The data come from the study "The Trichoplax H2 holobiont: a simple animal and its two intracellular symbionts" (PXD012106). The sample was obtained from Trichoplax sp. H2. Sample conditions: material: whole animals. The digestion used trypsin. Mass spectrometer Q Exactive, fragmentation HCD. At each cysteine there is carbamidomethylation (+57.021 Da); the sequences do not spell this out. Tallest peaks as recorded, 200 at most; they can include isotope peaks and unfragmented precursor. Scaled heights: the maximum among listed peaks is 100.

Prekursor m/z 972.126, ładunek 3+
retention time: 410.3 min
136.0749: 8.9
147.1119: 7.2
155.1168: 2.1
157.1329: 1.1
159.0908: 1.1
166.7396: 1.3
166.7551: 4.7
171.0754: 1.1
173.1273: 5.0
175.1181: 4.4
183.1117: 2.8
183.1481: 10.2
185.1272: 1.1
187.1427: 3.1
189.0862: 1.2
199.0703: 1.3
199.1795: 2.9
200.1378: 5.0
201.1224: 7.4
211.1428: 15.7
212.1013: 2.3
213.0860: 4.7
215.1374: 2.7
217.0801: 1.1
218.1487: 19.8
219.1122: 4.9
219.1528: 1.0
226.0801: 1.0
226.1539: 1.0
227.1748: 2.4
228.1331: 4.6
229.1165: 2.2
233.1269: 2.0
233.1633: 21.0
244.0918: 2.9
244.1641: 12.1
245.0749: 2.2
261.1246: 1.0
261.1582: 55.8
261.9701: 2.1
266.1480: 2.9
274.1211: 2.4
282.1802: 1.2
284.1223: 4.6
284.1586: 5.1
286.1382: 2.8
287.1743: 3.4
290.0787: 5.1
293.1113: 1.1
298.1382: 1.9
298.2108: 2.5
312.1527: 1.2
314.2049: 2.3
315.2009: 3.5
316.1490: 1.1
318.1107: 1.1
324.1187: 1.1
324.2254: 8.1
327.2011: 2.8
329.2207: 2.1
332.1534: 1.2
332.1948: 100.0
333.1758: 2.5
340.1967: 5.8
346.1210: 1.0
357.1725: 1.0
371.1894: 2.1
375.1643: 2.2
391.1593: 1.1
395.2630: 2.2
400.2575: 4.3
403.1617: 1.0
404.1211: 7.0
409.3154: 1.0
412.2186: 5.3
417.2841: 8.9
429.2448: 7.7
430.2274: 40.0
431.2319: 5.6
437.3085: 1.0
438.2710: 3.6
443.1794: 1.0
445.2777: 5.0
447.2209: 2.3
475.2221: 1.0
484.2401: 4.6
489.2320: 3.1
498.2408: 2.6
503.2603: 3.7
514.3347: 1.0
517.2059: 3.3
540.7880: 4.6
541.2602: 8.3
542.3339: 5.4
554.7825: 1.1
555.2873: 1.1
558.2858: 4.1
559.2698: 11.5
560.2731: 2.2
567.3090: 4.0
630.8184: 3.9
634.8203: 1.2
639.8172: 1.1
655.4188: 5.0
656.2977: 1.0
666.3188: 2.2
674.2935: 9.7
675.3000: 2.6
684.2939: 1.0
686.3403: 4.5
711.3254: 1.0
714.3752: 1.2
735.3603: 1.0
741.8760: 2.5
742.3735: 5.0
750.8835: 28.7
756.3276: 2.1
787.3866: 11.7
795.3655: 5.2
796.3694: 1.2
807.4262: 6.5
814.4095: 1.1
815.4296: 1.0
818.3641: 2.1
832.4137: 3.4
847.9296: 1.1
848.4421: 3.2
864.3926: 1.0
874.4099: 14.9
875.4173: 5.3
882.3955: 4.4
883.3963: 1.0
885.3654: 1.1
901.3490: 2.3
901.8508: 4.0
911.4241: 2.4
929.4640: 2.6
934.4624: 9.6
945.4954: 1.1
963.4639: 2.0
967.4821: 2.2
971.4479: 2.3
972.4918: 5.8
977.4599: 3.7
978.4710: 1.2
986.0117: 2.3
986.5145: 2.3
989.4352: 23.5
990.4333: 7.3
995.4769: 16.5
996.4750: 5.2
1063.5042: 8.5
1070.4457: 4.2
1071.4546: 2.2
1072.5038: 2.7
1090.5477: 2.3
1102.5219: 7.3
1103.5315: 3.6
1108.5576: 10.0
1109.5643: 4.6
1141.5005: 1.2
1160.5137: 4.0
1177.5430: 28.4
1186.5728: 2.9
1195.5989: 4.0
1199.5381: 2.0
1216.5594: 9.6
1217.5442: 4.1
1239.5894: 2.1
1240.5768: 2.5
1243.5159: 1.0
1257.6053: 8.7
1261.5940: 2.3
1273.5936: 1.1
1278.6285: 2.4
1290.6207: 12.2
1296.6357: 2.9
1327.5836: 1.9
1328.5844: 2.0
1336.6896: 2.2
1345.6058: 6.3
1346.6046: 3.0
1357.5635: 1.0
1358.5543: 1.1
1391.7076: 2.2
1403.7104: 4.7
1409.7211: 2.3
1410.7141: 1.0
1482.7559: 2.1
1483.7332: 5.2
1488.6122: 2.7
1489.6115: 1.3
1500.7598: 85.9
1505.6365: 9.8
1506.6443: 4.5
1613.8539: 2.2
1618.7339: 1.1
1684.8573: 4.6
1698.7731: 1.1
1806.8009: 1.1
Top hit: YPNKYESIISTLCENLDSLDEPDAK [0.99]
Formula: C126H196N30O47S; Calculated mass: 2913.3590 Da; Cleavages seen: 23 of 24; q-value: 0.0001; From protein: AP complex subunit beta (TRIADDRAFT_57237, B3RYW3); Location: 418-442; Neutral mass: 2913.356 Da; Order taken from the database: Y1-P2
Peak labels:
* 430.23 = y4
* 989.44 = y9
* 218.15 = y2
* 995.48 = b8
* 874.41 = y8
* 787.39 = y7
* 559.27 = y5
* 1108.56 = b9
* 1505.64 = y13
* 674.29 = y6
* 1216.56 = y11
* 136.07 = imm. Y
* 541.26 = y5-H2O
* 201.12 = y2-NH3
* 1102.52 = y10
* 990.43 = y9 iso1
* 147.11 = y1
* 404.12 = internal CEN
* 1345.61 = y12
* 340.20 = internal PNK
* 431.23 = y4 iso1
* 875.42 = y8 iso1
* 412.22 = y4-H2O
* 795.37 = b6
* 996.48 = b8 iso1
* 200.14 = y2-H2O
* 1109.56 = b9 iso1
* 284.12 = internal PDA
* 1506.64 = y13 iso1
* 882.40 = b7
* 1195.60 = b10
* 977.46 = b8-H2O
* 503.26 = b4
* 1103.53 = y10 iso1
* 517.21 = internal LCEN
* 489.23 = b8-H2O++
* 1346.60 = y12 iso1
* 1296.64 = b11
* 1488.61 = y13-NH3
* 498.24 = b8++
* 675.30 = y6 iso1
* 333.18 = y3
* 1278.63 = b11-H2O
* 1409.72 = b12
* 314.20 = internal SII
* 1261.59 = y22-H2O++
* 1090.55 = b9-H2O
* 1391.71 = b12-H2O
* 666.32 = b5
* 967.48 = a8
* 560.27 = y5 iso1
* 375.16 = b3
* 233.13 = a2
* 963.46 = b16++
* 1328.58 = y12-NH3
* 1199.54 = y11-NH3
* 1327.58 = y12-H2O
* 1489.61 = y13-NH3 iso1
* 796.37 = b6 iso1
* 978.47 = b8-H2O iso1
* 554.78 = b9++
* 1806.80 = y16
* 316.15 = y3-NH3
* 1618.73 = y14
* 555.29 = b9++ iso1
* 639.82 = b11-H2O++
* 357.17 = internal ENL
* 883.40 = b7 iso1
* 219.15 = y2 iso1
* 864.39 = b7-H2O
* 261.12 = b2
* 1410.71 = b12 iso1
* 403.16 = internal LCE
Likely also present: IFALPLINEFTQENAPK [z=2] - y2 244.16, b2 261.16, y3 315.20, b3 332.19, y4 429.24, b4 445.28, b5 542.33, y5 558.29, b6 655.42, y6 686.34, y8 934.46, y9 1063.50, y10 1177.54, y11 1290.62, y12 1403.71, y13 1500.76, y14 1613.85